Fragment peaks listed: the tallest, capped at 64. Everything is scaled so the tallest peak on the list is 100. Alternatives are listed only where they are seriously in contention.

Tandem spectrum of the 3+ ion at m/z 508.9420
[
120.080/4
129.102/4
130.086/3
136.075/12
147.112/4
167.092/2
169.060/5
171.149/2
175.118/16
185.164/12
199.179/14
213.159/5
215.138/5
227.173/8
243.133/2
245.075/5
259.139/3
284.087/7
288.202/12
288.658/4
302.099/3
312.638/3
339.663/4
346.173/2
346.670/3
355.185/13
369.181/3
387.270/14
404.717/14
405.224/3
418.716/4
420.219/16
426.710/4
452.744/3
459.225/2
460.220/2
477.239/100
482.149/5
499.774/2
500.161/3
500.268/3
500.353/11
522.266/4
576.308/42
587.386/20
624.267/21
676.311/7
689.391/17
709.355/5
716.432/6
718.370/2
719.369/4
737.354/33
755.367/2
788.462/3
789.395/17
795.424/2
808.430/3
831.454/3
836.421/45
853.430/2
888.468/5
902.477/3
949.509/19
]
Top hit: SQVHD(+57.02)IVLVGGSTR
Probability: 35%
Could also be: SQVH(+57.02)DIVLVGGSTR 30%; (+57.02)-SQVHDIVLVGGSTR 10%; anything else 25%
These differ only in where the modification sits.
Measured neutral mass: 1523.804 Da
Peaks accounted for (first sequence): [(175.12, "y(1)+"), (420.22, "y(4)+"), (477.24, "y(5)+"), (576.31, "y(6)+"), (288.66, "y(6)++"), (689.39, "y(7)+"), (788.46, "y(8)+"), (624.27, "b(5)+"), (312.64, "b(5)++"), (737.35, "b(6)+"), (369.18, "b(6)++"), (836.42, "b(7)+"), (418.72, "b(7)++"), (949.51, "b(8)+"), (259.14, "y(2)-NH3+"), (346.17, "y(3)-NH3+"), (459.23, "y(5)-H2O+"), (709.36, "a(6)+"), (808.43, "a(7)+"), (185.16, "internal-IV-CO"), (213.16, "internal-IV"), (522.27, "internal-VHD(+57.02)I")]

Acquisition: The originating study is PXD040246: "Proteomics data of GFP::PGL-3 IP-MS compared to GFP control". The sample derives from Caenorhabditis elegans. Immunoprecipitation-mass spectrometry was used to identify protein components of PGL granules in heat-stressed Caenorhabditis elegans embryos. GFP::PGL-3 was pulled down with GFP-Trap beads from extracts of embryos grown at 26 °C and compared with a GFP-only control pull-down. Sample conditions: material: embryos; treatment: heat stress (26 °C); extract: GFP-Trap immunoprecipitation. Proteolytic enzyme: trypsin. Instrument: Orbitrap Exploris 480, HCD.